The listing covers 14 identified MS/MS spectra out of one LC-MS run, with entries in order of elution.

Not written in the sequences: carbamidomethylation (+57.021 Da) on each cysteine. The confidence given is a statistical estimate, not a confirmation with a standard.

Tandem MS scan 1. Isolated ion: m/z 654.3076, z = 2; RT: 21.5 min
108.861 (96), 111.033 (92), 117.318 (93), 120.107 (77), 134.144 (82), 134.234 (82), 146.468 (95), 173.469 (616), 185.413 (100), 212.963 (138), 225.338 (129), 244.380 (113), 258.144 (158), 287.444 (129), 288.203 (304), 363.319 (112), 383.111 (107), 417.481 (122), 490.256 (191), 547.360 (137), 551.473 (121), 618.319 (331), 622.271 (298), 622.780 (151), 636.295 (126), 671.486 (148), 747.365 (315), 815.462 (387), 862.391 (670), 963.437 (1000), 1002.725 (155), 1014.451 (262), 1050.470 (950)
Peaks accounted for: y2 +IR 288.203; y5 +QSD 618.319; y6 +E 747.365; y7 +D 862.391; y8 +T 963.437; y9 +S 1050.470; b3 +SGL 258.144
Top hit: SGLSTDEQSDIR [almost certain]
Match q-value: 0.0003 | Neutral mass: 1306.601 Da | Residues whose order the peaks leave open: S1-L3, Q8-D10, I11-R12

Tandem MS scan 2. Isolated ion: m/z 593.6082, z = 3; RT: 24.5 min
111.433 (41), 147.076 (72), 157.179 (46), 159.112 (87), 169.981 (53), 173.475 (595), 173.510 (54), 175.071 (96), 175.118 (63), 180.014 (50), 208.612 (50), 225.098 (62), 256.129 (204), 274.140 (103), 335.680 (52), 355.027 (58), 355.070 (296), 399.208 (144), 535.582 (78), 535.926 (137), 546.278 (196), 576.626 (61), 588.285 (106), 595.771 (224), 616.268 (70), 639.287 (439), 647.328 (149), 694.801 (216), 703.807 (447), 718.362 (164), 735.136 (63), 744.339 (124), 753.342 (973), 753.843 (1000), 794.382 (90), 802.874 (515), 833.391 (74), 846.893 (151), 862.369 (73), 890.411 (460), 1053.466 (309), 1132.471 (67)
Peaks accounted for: y1 +R 175.118; y3 +SH 399.208; y4 +F 546.278; y5 +T 647.328; y6 +A 718.362; y7 +D 833.391; y8 +G 890.411; y9 +Y 1053.466; y10^2 +H 595.771; y11^2 +S 639.287; y12^2 +E 703.807; y13^2 +V 753.342; y14^2 +V 802.874; y14^3 535.582; b2 +SS 175.071; b3 +V 274.140; y12-H2O^2 694.801; y13-H2O^2 744.339; b3-H2O 256.129; a2 147.076; int(SH) 225.098; y13^2 isotope 753.843
Top hit: SSVVESHYGDATFSHR [almost certain]
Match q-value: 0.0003 | Neutral mass: 1777.803 Da | Residues whose order the peaks leave open: S14-H15

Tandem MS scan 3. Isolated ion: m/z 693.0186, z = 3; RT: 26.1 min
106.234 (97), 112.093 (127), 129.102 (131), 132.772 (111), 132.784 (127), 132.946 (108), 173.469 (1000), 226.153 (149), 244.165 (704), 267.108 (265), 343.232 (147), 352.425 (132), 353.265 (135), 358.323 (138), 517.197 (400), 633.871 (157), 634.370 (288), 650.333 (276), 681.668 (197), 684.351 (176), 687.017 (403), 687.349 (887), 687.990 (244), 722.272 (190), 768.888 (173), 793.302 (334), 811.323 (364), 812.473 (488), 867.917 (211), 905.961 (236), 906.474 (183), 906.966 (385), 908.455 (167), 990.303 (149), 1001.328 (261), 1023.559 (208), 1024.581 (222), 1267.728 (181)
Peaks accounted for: y2 +PK 244.165; y3 +V 343.232; y7 812.473; y12^2 633.871; y18^2 905.961; b2 +EH 267.108; b8 811.323; b17^2 867.917; y1-H2O 129.102; y2-H2O 226.153; y9-NH3 1024.581; b7-H2O 722.272; b8-H2O 793.302; b18-H2O^2 908.455; p-H2O^3 687.017; p-NH3^3 687.349
Top hit: EHADTDAAPAGTKPCIVVPK [highly likely]
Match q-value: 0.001 | Neutral mass: 2076.034 Da | Residues whose order the peaks leave open: E1-H2, A3-A8, P9-K13, P14-V17, P19-K20

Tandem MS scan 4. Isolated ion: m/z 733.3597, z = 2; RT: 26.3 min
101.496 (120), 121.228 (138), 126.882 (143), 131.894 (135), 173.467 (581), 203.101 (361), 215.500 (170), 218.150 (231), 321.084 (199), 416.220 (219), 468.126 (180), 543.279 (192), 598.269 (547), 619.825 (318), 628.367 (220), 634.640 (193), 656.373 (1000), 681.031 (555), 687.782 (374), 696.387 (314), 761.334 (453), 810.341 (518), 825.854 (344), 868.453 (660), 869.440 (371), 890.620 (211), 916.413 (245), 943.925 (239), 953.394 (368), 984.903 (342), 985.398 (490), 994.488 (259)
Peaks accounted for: y2 +AK 218.150; y5 +GCY 598.269; y7 +PD 810.341; b5 543.279; b6 +I 656.373; b8 +PD 868.453
Top hit: SRGEIIPDGCYAK [highly likely]
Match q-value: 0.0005 | Neutral mass: 1464.705 Da | Residues whose order the peaks leave open: S1-I5, P7-D8, G9-Y11, A12-K13

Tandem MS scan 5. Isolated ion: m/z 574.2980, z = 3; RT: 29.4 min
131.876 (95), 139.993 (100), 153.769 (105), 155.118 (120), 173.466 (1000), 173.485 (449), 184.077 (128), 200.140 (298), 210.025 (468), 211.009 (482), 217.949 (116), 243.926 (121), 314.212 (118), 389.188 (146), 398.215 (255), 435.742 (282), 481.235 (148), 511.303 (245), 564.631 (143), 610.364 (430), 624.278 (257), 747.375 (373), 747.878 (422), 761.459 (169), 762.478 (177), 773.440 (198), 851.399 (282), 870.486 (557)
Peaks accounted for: y4 398.215; y5 +I 511.303; y6 +V 610.364; y7 +Y 773.440; y8 +P 870.486; y8^2 435.742; y14^2 747.375; b8 851.399; a2 200.140; y14^2 isotope 747.878
Top hit: NLSGHNIDPYVIHGGK [highly likely]
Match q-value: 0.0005 | Neutral mass: 1719.872 Da | Residues whose order the peaks leave open: N1-L2, S3-D8, H13-K16

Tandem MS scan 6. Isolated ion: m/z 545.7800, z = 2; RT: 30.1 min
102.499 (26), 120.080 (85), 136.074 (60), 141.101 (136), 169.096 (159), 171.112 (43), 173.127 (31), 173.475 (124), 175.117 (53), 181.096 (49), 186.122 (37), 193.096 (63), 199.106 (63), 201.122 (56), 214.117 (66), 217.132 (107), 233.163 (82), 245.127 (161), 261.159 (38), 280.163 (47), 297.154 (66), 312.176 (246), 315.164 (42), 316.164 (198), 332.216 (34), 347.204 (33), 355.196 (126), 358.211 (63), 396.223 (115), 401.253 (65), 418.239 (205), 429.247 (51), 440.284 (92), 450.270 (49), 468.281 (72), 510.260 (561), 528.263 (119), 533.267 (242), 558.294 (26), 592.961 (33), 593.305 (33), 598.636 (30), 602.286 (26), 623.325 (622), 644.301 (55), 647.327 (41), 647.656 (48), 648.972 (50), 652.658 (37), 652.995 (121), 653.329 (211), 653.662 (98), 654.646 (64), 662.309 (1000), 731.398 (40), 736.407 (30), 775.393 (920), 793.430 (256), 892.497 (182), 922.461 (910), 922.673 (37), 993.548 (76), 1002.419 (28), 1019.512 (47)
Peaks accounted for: y1 +R 175.117; y3 +AT 347.204; y4 +A 418.239; y5 +D 533.267; y6 +E 662.309; y7 +I 775.393; y8 +F 922.461; y9 +P 1019.512; y9^2 510.260; b2 +AP 169.096; b3 +F 316.164; b4 +I 429.247; b5 +E 558.294; y6-H2O 644.301; a2 141.101; a4 401.253; int(PF-CO) 217.132; int(FI-CO) 233.163; int(PF) 245.127; int(FI) 261.159; int(PFI) 358.211; imm. F 120.080
Top hit: APFIEDAATR [almost certain]
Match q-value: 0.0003 | Neutral mass: 1089.545 Da | Residues whose order the peaks leave open: A8-T9

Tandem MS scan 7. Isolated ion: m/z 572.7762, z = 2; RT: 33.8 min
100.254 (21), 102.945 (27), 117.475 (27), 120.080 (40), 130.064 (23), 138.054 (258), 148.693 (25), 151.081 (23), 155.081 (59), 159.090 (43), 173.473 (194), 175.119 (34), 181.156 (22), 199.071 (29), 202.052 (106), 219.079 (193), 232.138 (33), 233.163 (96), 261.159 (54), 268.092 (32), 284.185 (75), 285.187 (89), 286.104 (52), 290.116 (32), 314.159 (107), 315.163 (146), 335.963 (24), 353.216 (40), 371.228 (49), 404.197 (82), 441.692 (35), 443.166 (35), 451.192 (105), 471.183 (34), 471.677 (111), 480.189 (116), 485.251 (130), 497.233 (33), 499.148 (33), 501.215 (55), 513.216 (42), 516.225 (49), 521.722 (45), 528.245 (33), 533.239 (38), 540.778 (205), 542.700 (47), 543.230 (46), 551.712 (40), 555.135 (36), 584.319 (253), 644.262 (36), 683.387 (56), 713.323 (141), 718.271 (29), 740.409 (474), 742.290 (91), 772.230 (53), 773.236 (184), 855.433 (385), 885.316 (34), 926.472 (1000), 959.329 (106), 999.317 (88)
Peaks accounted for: y1 +R 175.119; y3 +FY 485.251; y4 +V 584.319; y5 +V 683.387; y6 +G 740.409; y7 +D 855.433; y8 +A 926.472; b2 +AM(ox) 219.079; b3 +A 290.116; b2-CH4SO 155.081; b6-CH4SO 497.233; p-CH4SO^2 540.778; imm. F 120.080
Top hit: AM(ox)ADGVVFYR [almost certain]
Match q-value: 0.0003 | Neutral mass: 1143.538 Da | Residues whose order the peaks leave open: A1-M2, F8-Y9

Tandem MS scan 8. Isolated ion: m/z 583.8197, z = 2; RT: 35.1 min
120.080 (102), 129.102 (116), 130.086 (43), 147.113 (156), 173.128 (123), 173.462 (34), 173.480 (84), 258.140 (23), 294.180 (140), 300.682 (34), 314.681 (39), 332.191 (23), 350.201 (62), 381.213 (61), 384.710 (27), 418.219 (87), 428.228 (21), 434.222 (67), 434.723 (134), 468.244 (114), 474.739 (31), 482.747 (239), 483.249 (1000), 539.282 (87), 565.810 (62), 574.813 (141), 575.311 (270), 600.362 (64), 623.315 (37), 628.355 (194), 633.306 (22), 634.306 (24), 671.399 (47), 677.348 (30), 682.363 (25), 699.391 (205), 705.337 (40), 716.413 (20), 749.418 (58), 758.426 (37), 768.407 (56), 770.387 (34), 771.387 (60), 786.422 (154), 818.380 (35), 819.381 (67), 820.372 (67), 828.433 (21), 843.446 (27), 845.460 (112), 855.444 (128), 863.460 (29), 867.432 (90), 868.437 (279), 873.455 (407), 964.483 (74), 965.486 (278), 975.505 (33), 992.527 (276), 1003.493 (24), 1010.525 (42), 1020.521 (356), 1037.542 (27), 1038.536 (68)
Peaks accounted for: y1 +K 147.113; y2 +F 294.180; y3 +S 381.213; y4 +S 468.244; y5 +A 539.282; y7 +PL 749.418; y8 +N 863.460; y9 +F 1010.525; b3 +RFN 418.219; b5 +PL 628.355; b5^2 314.681; b6 +A 699.391; b6^2 350.201; b7 +S 786.422; b8 +S 873.455; b9 +F 1020.521; y1-H2O 129.102; y1-NH3 130.086; b6-NH3 682.363; b7-H2O 768.407; b7-H2O^2 384.710; b8-H2O 855.444; b8-H2O^2 428.228; b9-NH3 1003.493; a5 600.362; a6 671.399; a7 758.426; a8 845.460; a9 992.527; p-H2O^2 574.813; p-NH3^2 575.311; imm. F 120.080
Top hit: RFNPLASSFK [almost certain]
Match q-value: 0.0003 | Neutral mass: 1165.625 Da | Residues whose order the peaks leave open: P4-L5

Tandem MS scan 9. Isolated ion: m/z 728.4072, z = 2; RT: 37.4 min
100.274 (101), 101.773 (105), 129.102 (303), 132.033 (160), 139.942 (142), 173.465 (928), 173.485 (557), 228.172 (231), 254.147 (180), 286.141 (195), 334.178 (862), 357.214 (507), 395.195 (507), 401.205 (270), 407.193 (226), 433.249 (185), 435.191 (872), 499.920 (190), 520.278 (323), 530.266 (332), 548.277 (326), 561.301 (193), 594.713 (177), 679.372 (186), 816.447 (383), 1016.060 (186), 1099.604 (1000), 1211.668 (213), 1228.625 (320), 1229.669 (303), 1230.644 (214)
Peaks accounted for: y7 816.447; y10 +PSV 1099.604; b2 +VK 228.172; b3 +E 357.214; y1-H2O 129.102
Top hit: VKEPSVAEELLNK [highly likely]
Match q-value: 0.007 | Neutral mass: 1454.800 Da | Residues whose order the peaks leave open: V1-K2, P4-V6, A7-K13

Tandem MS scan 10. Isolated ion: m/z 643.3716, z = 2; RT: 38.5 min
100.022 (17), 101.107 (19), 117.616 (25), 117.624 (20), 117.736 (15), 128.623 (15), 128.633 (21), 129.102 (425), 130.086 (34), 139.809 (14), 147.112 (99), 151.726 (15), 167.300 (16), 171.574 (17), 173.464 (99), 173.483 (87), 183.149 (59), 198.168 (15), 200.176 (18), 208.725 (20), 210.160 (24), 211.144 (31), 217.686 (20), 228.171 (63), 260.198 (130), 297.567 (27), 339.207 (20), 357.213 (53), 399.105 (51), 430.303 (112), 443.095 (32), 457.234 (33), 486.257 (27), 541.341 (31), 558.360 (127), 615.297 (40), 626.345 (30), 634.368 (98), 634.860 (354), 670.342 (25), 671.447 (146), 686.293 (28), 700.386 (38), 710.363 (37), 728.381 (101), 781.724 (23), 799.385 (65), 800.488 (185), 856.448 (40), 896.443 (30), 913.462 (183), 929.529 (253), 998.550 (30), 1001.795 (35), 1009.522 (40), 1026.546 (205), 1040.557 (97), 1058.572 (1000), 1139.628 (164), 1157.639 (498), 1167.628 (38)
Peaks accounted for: y1 +K 147.112; y2 +L 260.198; y4 +GL 430.303; y5 +Q 558.360; y6 +I 671.447; y7 +E 800.488; y8 +E 929.529; y9 +E 1058.572; y10 +V 1157.639; b2 +KV 228.171; b3 +E 357.213; b4 +E 486.257; b5 +E 615.297; b6 +I 728.381; b7 +Q 856.448; b8 +G 913.462; b8^2 457.234; b9 +L 1026.546; b10 +L 1139.628; y1-H2O 129.102; y1-NH3 130.086; y9-H2O 1040.557; b2-H2O 210.160; b2-NH3 211.144; b8-NH3 896.443; b9-NH3 1009.522; a1 101.107; a2 200.176; a6 700.386; a9 998.550; p-H2O^2 634.368; p-NH3^2 634.860
Top hit: KVEEEIQGLLK [almost certain]
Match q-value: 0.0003 | Neutral mass: 1284.729 Da | Residues whose order the peaks leave open: none

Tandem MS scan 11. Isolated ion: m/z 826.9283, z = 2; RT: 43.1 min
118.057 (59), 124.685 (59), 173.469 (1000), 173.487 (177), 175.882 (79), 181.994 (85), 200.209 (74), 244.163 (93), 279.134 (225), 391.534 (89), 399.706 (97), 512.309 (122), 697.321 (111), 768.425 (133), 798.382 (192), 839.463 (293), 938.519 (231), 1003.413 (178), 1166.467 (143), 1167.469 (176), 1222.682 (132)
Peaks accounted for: y6 768.425; y7 +A 839.463; y8 +V 938.519; y11 +GNL 1222.682; b7-H2O 697.321
Top hit: EDVSGNLVALEELHK [highly likely]
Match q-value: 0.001 | Neutral mass: 1651.842 Da | Residues whose order the peaks leave open: E1-S4, G5-L7, L10-K15

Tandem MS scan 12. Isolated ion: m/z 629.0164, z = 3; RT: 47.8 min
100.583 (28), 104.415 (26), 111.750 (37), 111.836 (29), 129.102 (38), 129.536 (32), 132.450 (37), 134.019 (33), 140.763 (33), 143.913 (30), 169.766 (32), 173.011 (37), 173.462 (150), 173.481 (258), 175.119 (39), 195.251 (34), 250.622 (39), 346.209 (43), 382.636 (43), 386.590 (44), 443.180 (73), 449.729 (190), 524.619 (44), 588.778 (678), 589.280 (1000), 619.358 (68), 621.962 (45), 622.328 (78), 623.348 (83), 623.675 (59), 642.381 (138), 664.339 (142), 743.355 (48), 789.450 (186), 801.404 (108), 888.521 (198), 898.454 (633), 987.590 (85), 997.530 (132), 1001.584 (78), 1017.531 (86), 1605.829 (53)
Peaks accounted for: y1 +R 175.119; y5 664.339; y6 +H 801.404; y7 +P 898.454; y7^2 449.729; y8 +V 997.530; y10^2 +FV 622.328; b6 642.381; b7 +F 789.450; b8 +V 888.521; b9 +V 987.590; p-NH3^3 623.348
Top hit: KSDVLVFVVPHQFVDR [highly likely]
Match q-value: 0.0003 | Neutral mass: 1884.027 Da | Residues whose order the peaks leave open: K1-V6, Q12-D15

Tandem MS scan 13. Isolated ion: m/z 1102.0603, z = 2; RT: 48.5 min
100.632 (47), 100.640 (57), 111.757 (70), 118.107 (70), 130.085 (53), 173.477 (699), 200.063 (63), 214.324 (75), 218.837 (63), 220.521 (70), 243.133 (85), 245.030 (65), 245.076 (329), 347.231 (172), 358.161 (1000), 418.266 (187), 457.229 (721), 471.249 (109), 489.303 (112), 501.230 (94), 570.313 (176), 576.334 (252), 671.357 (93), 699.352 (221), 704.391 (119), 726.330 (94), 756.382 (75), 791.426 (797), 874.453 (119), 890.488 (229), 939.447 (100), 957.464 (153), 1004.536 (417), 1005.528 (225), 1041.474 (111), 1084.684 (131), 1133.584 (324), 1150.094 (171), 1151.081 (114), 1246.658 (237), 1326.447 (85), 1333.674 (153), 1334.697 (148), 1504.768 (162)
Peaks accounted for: y3 +SIK 347.231; y4 +A 418.266; y5 +A 489.303; y6 +S 576.334; y7 +Q 704.391; y8 +S 791.426; y9 +V 890.488; y10 +N 1004.536; y11 +E 1133.584; y12 +L 1246.658; y13 +S 1333.674; y15 +GN 1504.768; b2 +DE 245.076; b3 +L 358.161; b4 +V 457.229; b5 +L 570.313; b6 +E 699.352; b7 +G 756.382; b9 +NS 957.464; y1-NH3 130.085; b9-H2O 939.447; a6 671.357; int(EL) 243.133
Top hit: DELVLEGNSLENVSQSAASIK [almost certain]
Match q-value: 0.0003 | Neutral mass: 2202.106 Da | Residues whose order the peaks leave open: D1-E2, S19-K21

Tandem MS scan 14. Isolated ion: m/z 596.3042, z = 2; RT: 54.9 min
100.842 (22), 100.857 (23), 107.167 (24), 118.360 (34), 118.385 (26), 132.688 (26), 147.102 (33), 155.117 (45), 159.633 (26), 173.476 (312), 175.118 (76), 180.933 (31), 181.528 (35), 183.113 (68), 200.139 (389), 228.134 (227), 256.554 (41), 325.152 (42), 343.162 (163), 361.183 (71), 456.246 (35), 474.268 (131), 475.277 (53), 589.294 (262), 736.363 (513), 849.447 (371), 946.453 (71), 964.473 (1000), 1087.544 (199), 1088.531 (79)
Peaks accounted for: y1 +R 175.118; y3 +AD 361.183; y4 +L 474.268; y5 +D 589.294; y6 +F 736.363; y7 +L 849.447; y8 +D 964.473; b2 +NL 228.134; b3 +D 343.162; b4 +L 456.246; b3-H2O 325.152; a2 200.139
Top hit: NLDLFDLADR [almost certain]
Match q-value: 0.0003 | Neutral mass: 1190.594 Da | Residues whose order the peaks leave open: N1-L2, A8-D9

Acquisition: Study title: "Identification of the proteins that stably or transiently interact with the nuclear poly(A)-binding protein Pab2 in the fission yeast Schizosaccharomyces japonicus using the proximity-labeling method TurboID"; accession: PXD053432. The sample comes from Schizosaccharomyces japonicus. The sample: material: vegetative cells; genotype: Pab2-TurboID fusion; treatment: bait: Pab2-TurboID proximity labeling; extract: streptavidin enrichment of biotinylated proteins. The digestion used trypsin. Instrument: Orbitrap Fusion, HCD.